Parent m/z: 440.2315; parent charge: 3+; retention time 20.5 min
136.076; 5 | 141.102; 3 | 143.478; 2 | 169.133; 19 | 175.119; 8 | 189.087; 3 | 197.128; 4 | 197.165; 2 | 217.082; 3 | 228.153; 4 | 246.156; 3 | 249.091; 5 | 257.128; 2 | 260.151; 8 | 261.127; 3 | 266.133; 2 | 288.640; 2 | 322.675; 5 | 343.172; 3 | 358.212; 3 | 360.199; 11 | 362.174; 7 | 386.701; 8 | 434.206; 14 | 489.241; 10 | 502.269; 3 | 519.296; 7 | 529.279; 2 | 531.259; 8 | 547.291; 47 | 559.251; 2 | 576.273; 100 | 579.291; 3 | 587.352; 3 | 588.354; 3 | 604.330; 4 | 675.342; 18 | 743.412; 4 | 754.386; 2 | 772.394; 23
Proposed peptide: K(cam)TM(ox)IPVSENAR
Est. probability: 0.45
Alternatives: (cam)-KTM(ox)IPVSENAR (0.30)
The peaks do not settle the modification site.
Ions assigned (best match): y1 (175.12), y2 (246.16), y3 (360.20), y4 (489.24), y5 (576.27), y5++ (288.64), y6 (675.34), y7 (772.39), y7++ (386.70), b3 (434.21), b4 (547.29), b5++ (322.68), b6 (743.41), y3-NH3 (343.17), y5-NH3 (559.25), y7-H2O (754.39), b4-H2O (529.28), a4 (519.30), int. PV-CO (169.13), int. SE-CO (189.09), int. PV (197.13), int. SE (217.08), int. TM(ox) (249.09), int. M(ox)I (261.13), int. TM(ox)I (362.17)

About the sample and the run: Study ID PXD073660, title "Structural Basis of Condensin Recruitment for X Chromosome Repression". Sample from Caenorhabditis elegans. Sample conditions: treatment: BS3 cross-linking; dose: 0.5 mM BS3; extract: in-gel trypsin digest of cross-linked bands. The protease used was trypsin. The spectra were recorded on Orbitrap Ascend.